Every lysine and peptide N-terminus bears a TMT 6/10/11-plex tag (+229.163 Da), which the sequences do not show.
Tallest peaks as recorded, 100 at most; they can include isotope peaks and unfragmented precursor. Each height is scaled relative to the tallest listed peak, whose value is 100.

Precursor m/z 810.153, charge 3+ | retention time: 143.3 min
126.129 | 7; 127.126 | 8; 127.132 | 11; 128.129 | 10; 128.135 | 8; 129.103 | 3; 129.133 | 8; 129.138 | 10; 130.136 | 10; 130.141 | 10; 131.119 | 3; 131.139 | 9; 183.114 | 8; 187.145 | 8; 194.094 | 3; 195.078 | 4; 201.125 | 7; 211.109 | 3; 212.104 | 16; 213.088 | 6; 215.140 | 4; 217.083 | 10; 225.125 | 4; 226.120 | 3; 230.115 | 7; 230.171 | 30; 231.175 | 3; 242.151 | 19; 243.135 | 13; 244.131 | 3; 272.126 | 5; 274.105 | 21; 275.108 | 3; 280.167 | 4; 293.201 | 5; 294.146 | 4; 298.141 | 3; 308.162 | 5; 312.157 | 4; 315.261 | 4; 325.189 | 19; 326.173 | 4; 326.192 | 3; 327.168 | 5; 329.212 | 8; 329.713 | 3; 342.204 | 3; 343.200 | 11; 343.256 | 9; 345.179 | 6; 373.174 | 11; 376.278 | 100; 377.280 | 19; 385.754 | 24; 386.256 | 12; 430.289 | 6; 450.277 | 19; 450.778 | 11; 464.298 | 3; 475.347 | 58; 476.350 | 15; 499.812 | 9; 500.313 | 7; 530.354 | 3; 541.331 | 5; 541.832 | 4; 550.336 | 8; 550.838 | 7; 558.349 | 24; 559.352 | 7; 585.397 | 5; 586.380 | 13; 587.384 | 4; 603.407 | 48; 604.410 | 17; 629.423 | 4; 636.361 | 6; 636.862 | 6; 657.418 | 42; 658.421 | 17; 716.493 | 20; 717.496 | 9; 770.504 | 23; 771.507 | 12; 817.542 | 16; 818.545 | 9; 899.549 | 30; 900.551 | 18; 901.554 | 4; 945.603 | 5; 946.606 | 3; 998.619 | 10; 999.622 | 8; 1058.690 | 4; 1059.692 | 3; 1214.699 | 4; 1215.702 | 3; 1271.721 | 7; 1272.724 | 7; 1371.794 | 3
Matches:
- LSQVLEVTDGVLQTIQVK, very strong
Elemental formula: C103[13C]8H192N24[15N]2O33
Cleavages seen: 16 of 17
Order taken from the database: T8-D9
Assigned peaks: 376.278: y1 +K | 475.347: y2 +V | 603.407: y3 +Q | 716.493: y4 +I | 817.542: y5 +T | 945.603: y6 +Q | 1058.690: y7 +L | 343.256: b1 +L | 430.289: b2 +S | 558.349: b3 +Q | 657.418: b4 +V | 770.504: b5 +L | 899.549: b6 +E | 998.619: b7 +V | 1214.699: b9 +TD | 1271.721: b10 +G | 585.397: y3-H2O | 586.380: y3-NH3 | 464.298: y6-H2O++ | 541.331: b3-NH3 | 315.261: a1 | 530.354: a3 | 629.423: a4 | 183.114: VT-H2O internal | 187.145: TI-CO internal | 201.125: VT internal | 212.104: QT-H2O internal | 215.140: TI internal | 217.083: TD internal | 225.125: LE-H2O internal | 230.115: QT internal | 242.151: LQ internal | 243.135: LE internal | 272.126: DGV internal | 274.105: TDG internal | 325.189: LQT-H2O internal | 342.204: VLE internal | 343.200: LQT internal | 373.174: VTDG internal | 230.171: whole tag | 126.129: reporter | 127.126: reporter | 127.132: reporter | 128.129: reporter | 128.135: reporter | 129.133: reporter | 129.138: reporter | 130.136: reporter | 130.141: reporter | 131.139: reporter | 231.175: whole tag 13C | 275.108: TDG internal 13C | 326.192: LQT-H2O internal 13C | 377.280: y1 13C | 476.350: y2 13C | 559.352: b3 13C | 587.384: y3-NH3 13C | 604.410: y3 13C | 658.421: b4 13C | 717.496: y4 13C | 771.507: b5 13C | 818.545: y5 13C | 900.551: b6 13C | 901.554: b6 13C2 | 946.606: y6 13C | 999.622: b7 13C | 1059.692: y7 13C | 1215.702: b9 13C | 1272.724: b10 13C

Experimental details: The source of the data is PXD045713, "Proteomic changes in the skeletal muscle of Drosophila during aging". The sample was sourced from Drosophila melanogaster. The study asks how the skeletal muscle proteome of Drosophila changes with age, as part of work on the ubiquitin-conjugating enzyme UBE2D/eff in proteostasis. Thoraces from young (1-week) and old (8-week) male w1118 flies (5 biological replicates each) were TMT-labelled, pooled and fractionated, so every run holds all samples. Conditions of this sample: run type: fraction series; strain: w1118; material: thorax (skeletal muscle), male; mixed conditions: age 1 week and 8 weeks; fraction: 14. The proteins underwent trypsin digestion. Acquisition details: instrument Orbitrap Fusion, fragmentation HCD.